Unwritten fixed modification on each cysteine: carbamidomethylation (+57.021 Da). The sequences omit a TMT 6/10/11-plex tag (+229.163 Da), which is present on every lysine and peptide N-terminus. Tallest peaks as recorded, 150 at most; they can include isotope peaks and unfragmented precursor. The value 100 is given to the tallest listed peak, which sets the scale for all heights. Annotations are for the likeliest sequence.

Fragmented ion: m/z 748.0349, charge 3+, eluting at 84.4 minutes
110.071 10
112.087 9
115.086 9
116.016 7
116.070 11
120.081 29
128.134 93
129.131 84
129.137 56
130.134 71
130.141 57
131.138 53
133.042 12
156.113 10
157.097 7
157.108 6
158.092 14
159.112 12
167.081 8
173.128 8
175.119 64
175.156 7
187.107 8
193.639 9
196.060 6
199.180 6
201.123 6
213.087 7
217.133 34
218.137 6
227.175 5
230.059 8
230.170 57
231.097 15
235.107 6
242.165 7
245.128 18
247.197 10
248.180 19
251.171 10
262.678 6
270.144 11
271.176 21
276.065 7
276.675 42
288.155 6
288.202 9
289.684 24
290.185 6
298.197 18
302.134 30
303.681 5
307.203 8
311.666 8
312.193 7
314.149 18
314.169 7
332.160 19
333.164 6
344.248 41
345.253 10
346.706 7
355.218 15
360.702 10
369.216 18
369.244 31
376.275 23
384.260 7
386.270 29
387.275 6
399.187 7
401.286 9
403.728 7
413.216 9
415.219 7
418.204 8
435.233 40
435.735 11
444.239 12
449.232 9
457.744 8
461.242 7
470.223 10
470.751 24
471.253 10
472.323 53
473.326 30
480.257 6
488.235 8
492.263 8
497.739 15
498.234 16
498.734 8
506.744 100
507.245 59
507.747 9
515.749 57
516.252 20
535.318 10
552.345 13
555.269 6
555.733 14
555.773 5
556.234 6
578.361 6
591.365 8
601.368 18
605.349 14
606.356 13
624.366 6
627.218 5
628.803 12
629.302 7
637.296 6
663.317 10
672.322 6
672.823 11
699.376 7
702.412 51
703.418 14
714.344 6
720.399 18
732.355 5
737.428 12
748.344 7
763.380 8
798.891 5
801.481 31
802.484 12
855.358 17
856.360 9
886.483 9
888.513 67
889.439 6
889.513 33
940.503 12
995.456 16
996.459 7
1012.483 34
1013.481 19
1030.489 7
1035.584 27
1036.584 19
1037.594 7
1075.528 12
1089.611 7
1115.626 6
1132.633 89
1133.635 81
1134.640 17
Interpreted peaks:
  175.119 y1
  288.202 y2
  401.286 y3
  472.323 y4
  601.368 y5
  702.412 y6
  801.481 y7
  888.513 y8
  1035.584 y9
  1132.633 y10
  386.270 b1
  193.639 b1++
  242.165 b2++
  418.204 b5++
  555.733 b7++
  157.108 y1-H2O
  158.092 y1-NH3
  271.176 y2-NH3
  384.260 y3-NH3
  552.345 b3-H3PO4
  276.675 b3-H3PO4++
  312.193 b4-H3PO4++
  737.428 b5-H3PO4
  369.216 b5-H3PO4++
  449.232 b6-H3PO4++
  1012.483 b7-H3PO4
  506.744 b7-H3PO4++
  555.269 b8-H3PO4++
  628.803 b9-H3PO4++
  672.322 b10-H3PO4++
  159.112 internal SV-CO
  173.128 internal VT-CO
  187.107 internal SV
  199.180 internal LI-CO
  201.123 internal VT
  213.087 internal DP
  217.133 internal PF-CO
  227.175 internal LI
  231.097 internal TE
  235.107 internal FS
  245.128 internal PF
  270.144 internal SVT-H2O
  276.065 internal CD
  288.155 internal SVT
  302.134 internal TEA
  314.149 internal PFS-H2O
  314.169 internal EAL
  332.160 internal PFS
  415.219 internal TEAL
  112.087 immonium R-NH3
  120.081 immonium F
  133.042 immonium C(cam)
  230.170 tag ion
  128.134 reporter ion
  129.131 reporter ion
  129.137 reporter ion
  130.134 reporter ion
  130.141 reporter ion
  131.138 reporter ion
  218.137 internal PF-CO M+1
  333.164 internal PFS M+1
  387.275 b1 M+1
  473.326 y4 M+1
  507.245 b7-H3PO4++ M+1
  507.747 b7-H3PO4++ M+2
  555.773 b8-H3PO4++ M+1
  556.234 b7++ M+1
  629.302 b9-H3PO4++ M+1
  703.418 y6 M+1
  802.484 y7 M+1
  889.513 y8 M+1
  1013.481 b7-H3PO4 M+1
  1036.584 y9 M+1
  1037.594 y9 M+2
  1133.635 y10 M+1
  1134.640 y10 M+2
Call: RPS(+79.97)ANCDPFSVTEALIR
Match confidence: confident
Modifications: phosphorylation on S3
Elemental formula: C90[13C]4H154N26[15N]O32PS
Precursor error: +0.6 ppm
Matched intensity: 68%
From protein: Glutamine synthetase (GLUL, P15104)
Measured neutral mass: 2241.083 Da
Order not fixed by the main ion series: S3-N5, C6-D7

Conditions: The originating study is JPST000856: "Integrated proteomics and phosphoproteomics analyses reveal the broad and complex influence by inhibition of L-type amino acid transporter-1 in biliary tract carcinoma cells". The sample is from Homo sapiens. Experimental condition: strain: KKU-213; material: biliary tract cancer cells; extract: IMAC phosphopeptide enrichment. Enzyme: trypsin. The measurements were made on Q Exactive.